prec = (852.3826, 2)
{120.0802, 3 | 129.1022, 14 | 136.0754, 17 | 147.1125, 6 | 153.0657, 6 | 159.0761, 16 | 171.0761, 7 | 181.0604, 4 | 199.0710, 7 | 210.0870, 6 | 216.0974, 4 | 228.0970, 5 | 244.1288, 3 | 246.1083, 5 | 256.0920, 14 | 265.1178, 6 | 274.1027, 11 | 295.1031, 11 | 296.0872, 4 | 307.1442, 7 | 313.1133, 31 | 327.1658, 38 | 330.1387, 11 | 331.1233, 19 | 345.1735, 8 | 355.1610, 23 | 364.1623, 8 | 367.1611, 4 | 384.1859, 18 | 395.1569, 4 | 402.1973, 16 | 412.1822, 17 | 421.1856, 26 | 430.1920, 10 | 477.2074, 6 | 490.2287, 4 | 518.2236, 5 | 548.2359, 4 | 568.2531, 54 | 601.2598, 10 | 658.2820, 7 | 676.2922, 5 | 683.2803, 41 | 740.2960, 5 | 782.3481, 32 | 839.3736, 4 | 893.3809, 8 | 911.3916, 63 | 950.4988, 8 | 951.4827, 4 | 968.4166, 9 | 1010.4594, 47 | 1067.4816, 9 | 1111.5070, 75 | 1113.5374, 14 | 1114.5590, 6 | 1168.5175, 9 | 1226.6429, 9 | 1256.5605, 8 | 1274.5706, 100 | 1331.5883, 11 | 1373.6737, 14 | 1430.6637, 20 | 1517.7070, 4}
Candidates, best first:
1) E(+57.02)SGVYTVEVDFGGC(+57.02)K, 40%
2) (+57.02)-ESGVYTVEVDFGGC(+57.02)K, 30%
3) something unlisted, 30%
Positional isomers that this scan does not fully resolve.
Observed mass: 1702.751 Da
Peak labels (top candidate):
1274.5706	y11
1111.5070	y10
911.3916	y8
568.2531	y5
1010.4594	y9
683.2803	y6
782.3481	y7
313.1133	b3-H2O
421.1856	y4
1430.6637	y13
331.1233	b3
412.1822	b4-H2O
136.0754	imm(Y)
159.0761	a1
402.1973	a4
129.1022	y1-H2O
256.0920	b2-H2O
274.1027	b2
430.1920	b4
893.3809	y8-H2O
1256.5605	y11-H2O
364.1623	y3
307.1442	y2
265.1178	internal-YT
147.1125	y1
246.1083	a2
676.2922	b6-H2O
120.0802	imm(F)
244.1288	internal-SGV

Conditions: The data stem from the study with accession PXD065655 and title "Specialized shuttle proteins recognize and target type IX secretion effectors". This one is from Flavobacterium johnsoniae. Sample details: strain: CJ1827 (streptomycin-resistant derivative of ATCC 17061); material: cell lysate; medium: Casitone Yeast Extract (CYE); extract: anti-GFP co-immunoprecipitation after DSSO cross-linking. Protease used: trypsin. Measurements were performed with Q Exactive Plus as the instrument. Fragments with a clear isotope pattern were recalculated as singly charged ions.